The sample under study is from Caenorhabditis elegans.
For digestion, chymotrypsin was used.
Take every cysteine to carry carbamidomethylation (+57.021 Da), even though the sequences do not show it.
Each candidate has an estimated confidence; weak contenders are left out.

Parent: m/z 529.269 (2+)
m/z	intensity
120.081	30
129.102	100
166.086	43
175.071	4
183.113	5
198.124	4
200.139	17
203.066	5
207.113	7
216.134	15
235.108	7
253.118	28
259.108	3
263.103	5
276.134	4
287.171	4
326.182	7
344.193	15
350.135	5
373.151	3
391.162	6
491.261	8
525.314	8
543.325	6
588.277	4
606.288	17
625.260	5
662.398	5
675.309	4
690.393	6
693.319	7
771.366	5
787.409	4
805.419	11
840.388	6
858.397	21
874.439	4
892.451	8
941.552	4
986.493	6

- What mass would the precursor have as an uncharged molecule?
  Result 1056.523 Da; calc: (m/z − 1.00728) × 2.

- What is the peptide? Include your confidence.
  AKSKQFDSF
How sure: very strong, 99%
Alternatives: none close

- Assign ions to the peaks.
  immonium F 120.08, y1 166.09, int(DS-CO) 175.07, b2-NH3 183.11, int(KS-H2O) 198.12, b2 200.14, int(DS) 203.07, int(KS) 216.13, y2-H2O 235.11, y2 253.12, int(FD) 263.10, int(QF) 276.13, b3 287.17, int(SKQ-H2O) 326.18, int(SKQ) 344.19, y3-H2O 350.14, int(QFD) 391.16, int(SKQF) 491.26, b5-H2O 525.31, b5 543.33, y5-H2O 625.26, a6 662.40, b6 690.39, y6 771.37, b7-H2O 787.41, b7 805.42, y7-H2O 840.39, y7 858.40, b8-H2O 874.44, b8 892.45, y8 986.49

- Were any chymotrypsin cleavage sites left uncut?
  n = 1; after F6.